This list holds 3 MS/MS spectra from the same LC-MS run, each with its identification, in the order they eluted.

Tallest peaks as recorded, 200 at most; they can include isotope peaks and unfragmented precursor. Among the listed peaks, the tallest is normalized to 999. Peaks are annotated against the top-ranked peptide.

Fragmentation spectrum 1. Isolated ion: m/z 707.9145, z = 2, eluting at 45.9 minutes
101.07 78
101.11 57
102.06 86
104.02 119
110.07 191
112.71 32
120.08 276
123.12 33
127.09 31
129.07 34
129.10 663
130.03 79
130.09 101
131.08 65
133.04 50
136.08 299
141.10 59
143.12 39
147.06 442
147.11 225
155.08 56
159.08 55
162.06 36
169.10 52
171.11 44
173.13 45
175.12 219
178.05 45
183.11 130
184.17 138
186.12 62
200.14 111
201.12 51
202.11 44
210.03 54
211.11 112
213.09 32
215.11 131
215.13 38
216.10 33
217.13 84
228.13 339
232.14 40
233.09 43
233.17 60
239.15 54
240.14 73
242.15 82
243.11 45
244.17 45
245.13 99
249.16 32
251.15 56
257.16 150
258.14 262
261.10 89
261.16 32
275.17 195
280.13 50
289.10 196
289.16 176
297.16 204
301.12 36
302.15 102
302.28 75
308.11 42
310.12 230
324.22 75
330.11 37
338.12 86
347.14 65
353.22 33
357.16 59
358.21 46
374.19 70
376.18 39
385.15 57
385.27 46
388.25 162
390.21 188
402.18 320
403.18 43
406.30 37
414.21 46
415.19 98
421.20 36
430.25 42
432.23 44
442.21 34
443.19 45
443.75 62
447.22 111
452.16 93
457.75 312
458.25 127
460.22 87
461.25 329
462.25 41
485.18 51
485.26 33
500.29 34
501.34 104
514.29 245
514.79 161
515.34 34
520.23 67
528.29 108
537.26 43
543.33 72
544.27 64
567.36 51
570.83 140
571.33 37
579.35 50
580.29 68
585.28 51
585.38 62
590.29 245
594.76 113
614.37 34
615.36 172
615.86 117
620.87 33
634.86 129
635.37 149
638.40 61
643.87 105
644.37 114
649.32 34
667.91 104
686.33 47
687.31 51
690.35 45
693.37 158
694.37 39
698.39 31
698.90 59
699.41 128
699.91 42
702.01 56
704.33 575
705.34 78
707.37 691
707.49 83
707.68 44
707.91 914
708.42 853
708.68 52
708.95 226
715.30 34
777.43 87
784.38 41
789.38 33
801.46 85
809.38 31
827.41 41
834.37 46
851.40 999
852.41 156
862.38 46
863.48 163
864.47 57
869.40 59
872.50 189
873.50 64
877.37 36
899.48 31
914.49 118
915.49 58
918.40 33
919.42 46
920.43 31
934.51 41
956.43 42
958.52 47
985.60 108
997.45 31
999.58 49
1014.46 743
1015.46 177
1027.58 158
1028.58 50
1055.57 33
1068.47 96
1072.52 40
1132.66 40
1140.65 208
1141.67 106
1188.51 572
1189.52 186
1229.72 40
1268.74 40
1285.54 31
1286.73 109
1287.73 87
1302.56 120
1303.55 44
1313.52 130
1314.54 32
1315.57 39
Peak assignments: immonium Q = 101.07, a1 = 101.11, immonium H = 110.07, immonium F = 120.08, y1-H2O = 129.10, y1-NH3 = 130.09, immonium Y = 136.08, y1 = 147.11, b2-NH3 = 169.10, b2 = 186.12, y2-H2O = 257.16, y2-NH3 = 258.14, y2 = 275.17, int GPF = 302.15, int PFI = 358.21, y3 = 388.25, int YHL = 414.21, b4 = 430.25, b8++ = 457.75, b8++ iso1 = 458.25, y4 = 501.34, b9++ = 514.29, b9++ iso1 = 514.79, a5 = 515.34, b5 = 543.33, b10++ = 570.83, b10++ iso1 = 571.33, b6 = 614.37, y10++ = 615.36, y10++ iso1 = 615.86, b11++ = 634.86, b11++ iso1 = 635.37, y5 = 638.40, y11++ = 643.87, y11++ iso1 = 644.37, parent++ = 707.91, parent++ iso1 = 708.42, b7 = 777.43, y6 = 801.46, y7 = 872.50, y7 iso1 = 873.50, b8 = 914.49, b8 iso1 = 915.49, y9 = 1132.66, b10 = 1140.65, y10 = 1229.72, y11 = 1286.73, y11 iso1 = 1287.73
Top hit: KGPFIAYHLLQK
Reliability: 99%
Close rivals: none found
Mass error: +0.8 ppm | Cleavages seen: 11 of 11 | Source protein: Small ribosomal subunit protein uS19c (rps19, D1J748) | Protein's organism: Ectocarpus siliculosus

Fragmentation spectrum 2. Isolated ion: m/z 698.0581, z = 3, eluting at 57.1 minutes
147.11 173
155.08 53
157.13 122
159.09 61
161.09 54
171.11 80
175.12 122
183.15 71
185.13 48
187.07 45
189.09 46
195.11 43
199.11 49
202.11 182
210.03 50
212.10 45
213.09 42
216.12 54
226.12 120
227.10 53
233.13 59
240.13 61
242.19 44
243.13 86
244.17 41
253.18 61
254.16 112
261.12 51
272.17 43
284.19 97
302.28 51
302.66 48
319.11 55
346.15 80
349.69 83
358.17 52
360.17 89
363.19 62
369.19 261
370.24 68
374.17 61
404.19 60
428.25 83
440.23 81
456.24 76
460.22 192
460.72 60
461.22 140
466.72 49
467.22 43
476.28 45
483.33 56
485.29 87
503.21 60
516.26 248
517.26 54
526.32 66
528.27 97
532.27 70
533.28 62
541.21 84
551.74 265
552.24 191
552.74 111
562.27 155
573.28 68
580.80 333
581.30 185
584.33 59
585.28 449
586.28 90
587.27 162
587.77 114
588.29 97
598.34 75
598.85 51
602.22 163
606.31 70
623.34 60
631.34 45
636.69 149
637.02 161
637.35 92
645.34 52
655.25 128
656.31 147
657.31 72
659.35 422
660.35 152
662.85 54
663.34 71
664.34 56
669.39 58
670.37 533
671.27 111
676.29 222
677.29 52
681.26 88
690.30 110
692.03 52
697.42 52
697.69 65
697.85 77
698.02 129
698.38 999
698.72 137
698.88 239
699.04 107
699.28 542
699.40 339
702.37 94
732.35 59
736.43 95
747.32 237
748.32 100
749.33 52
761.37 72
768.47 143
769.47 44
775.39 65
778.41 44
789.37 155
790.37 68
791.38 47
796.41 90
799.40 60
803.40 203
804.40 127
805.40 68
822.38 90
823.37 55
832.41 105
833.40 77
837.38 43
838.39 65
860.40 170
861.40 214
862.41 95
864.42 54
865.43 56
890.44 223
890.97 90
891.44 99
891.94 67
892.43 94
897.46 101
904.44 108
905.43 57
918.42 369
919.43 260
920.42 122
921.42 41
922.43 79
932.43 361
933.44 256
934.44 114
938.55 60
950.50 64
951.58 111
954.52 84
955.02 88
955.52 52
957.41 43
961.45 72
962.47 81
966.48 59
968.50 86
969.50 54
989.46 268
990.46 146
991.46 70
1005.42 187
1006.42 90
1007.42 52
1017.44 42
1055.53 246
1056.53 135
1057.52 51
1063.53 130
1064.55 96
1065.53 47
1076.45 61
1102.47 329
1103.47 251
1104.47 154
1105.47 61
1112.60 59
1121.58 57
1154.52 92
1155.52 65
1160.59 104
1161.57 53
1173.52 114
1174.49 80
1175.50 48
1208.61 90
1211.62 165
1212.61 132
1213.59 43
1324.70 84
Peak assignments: y1 = 147.11, a2 = 157.13, immonium W = 159.09, b2 = 185.13, b4 = 370.24, y7-H2O++ = 440.23, b5 = 483.33, y9++ = 528.27, y11++ = 606.31, y18+++ = 636.69, y18+++ iso1 = 637.02, y18+++ iso2 = 637.35, y5 = 659.35, y5 iso1 = 660.35, y12++ = 662.85, b7 = 669.39, b8 = 768.47, b8 iso1 = 769.47, y6-H2O = 778.41, y6 = 796.41, y7 = 897.46, y18++ = 954.52, y18++ iso1 = 955.02, y18++ iso2 = 955.52, y8 = 968.50, y8 iso1 = 969.50, y9 = 1055.53, y9 iso1 = 1056.53, y11 = 1211.62, y11 iso1 = 1212.61, y12 = 1324.70
Top hit: ALKGLEGVIGVSATHPTWQK
Reliability: 99%
Close rivals: none found
Mass error: +2.3 ppm | Cleavages seen: 12 of 19 | Source protein: Glutathione S-transferase (GST, D7FPZ8) | Protein's organism: Ectocarpus siliculosus

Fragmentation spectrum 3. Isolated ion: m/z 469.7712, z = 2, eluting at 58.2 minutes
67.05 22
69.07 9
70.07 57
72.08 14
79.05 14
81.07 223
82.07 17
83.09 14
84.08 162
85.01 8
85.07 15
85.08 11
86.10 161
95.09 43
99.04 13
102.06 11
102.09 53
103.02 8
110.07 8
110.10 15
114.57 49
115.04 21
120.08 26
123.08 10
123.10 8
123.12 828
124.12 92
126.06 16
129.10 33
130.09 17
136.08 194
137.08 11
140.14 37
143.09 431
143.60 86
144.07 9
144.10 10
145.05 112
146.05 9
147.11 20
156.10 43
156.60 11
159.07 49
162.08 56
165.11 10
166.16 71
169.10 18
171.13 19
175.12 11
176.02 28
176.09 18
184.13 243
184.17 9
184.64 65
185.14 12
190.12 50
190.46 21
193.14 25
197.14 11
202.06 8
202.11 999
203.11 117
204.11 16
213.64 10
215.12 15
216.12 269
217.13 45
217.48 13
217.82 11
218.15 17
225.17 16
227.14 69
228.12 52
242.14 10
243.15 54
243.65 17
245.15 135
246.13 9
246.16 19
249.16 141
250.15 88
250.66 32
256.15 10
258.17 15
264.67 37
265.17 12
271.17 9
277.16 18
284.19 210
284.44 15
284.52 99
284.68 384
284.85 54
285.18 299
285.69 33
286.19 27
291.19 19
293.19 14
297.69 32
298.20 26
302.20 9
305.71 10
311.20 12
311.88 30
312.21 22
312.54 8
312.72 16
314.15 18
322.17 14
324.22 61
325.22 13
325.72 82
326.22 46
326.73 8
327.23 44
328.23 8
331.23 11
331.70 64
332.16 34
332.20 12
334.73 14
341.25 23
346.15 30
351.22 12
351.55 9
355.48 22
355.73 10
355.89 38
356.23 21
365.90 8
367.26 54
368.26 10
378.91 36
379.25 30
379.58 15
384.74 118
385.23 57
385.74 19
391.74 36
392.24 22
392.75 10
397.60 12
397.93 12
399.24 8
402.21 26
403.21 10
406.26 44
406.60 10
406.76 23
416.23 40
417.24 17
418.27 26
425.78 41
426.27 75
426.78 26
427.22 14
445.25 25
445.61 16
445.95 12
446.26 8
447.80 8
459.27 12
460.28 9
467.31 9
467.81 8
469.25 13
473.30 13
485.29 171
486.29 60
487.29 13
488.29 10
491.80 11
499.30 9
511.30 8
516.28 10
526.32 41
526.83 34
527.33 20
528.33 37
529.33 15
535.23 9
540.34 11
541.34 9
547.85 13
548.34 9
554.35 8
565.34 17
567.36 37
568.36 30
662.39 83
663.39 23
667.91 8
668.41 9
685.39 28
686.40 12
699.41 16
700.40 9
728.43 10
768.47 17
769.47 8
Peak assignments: immonium P = 70.07, immonium K-NH3 = 84.08, immonium K-NH3 iso1 = 85.08, immonium L/I = 86.10, immonium F = 120.08, y1-H2O = 129.10, y1-NH3 = 130.09, immonium Y = 136.08, immonium Y iso1 = 137.08, y1 = 147.11, y2 = 218.15, a2 = 249.16, b2 = 277.16, y3 = 331.23, y6++ = 331.70, y6++ iso1 = 332.20, y4 = 418.27, y5 = 565.34, y6 = 662.39, y6 iso1 = 663.39
Top hit: IYPFSIAK
Reliability: 90%
Close rivals: none found
Mass error: +0.6 ppm | Cleavages seen: 6 of 7 | Source protein: NAD(P)-binding domain-containing protein (Esi_0023_0146, D8LIZ7) | Protein's organism: Ectocarpus siliculosus

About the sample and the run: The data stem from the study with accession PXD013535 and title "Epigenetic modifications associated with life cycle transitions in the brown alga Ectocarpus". The sample is from Ectocarpus siliculosus. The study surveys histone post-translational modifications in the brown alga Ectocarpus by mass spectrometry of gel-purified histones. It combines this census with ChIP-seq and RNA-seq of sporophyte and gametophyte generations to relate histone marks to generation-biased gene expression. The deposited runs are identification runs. Recorded for this sample: strain: Ec32; material: histones from isolated nuclei; extract: acid-extracted histones, SDS-PAGE gel band, protease digest. Enzymatic digestion was performed using trypsin. Note that the data were acquired on Q Exactive HF-X with HCD fragmentation.